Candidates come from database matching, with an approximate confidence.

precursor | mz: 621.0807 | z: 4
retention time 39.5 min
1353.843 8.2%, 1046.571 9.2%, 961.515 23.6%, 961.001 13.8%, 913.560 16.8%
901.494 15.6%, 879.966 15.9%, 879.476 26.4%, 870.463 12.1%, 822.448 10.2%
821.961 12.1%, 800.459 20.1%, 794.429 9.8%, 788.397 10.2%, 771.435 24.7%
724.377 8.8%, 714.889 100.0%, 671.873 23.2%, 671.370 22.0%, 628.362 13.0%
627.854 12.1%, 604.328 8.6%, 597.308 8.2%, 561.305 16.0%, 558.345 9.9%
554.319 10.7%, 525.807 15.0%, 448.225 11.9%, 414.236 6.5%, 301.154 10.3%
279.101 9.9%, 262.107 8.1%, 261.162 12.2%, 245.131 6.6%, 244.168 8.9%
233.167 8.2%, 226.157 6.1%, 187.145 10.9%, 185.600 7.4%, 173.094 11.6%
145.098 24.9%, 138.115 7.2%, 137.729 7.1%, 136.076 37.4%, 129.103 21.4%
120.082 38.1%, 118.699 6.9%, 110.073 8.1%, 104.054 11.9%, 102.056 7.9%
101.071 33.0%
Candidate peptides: {"TAQFLYDTLSSFGHLELSRPAK": 0.98}
Modified residues: none; Molecular formula: C113H173N29O34; Theoretical neutral mass: 2480.2700 Da; Error: +9.5 ppm; Backbone bonds with an ion: 15 of 21; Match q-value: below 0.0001; Precursor neutral mass: 2480.294 Da
Peaks accounted for: {"immonium Q": 101.071, "immonium E": 102.056, "immonium H": 110.073, "immonium F": 120.082, "y1-H2O": 129.103, "immonium Y": 136.076, "a2": 145.098, "b2": 173.094, "FL-CO internal": 233.167, "FL internal": 261.162, "YD internal": 279.101, "b3": 301.154, "b4": 448.225, "y9(2+)": 525.807, "y10(2+)": 554.319, "y5": 558.345, "b5": 561.305, "y11(2+)": 627.854, "y12(2+)": 671.370, "y12(2+) 13C": 671.873, "y13(2+)": 714.889, "b6": 724.377, "y14(2+)": 771.435, "y7": 800.459, "y15(2+)": 821.961, "y16-H2O(2+)": 870.463, "y16(2+)": 879.476, "y8": 913.560, "y17(2+)": 961.001}

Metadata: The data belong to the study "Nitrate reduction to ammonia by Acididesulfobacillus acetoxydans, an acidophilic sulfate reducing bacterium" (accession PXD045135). The biological source of the sample is Acididesulfobacillus acetoxydans. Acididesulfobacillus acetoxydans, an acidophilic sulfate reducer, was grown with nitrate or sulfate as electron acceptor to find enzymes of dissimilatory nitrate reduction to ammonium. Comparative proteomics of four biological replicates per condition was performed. Recorded for this sample: strain: DSM 29876; material: cells; medium: anoxic basal medium with glycerol and yeast extract; time: mid-exponential phase; treatment: nitrate as electron acceptor (20 mM nitrate). Digestion of the proteins employed trypsin. The instrument in this experiment was Orbitrap Exploris 480; ions were fragmented by HCD.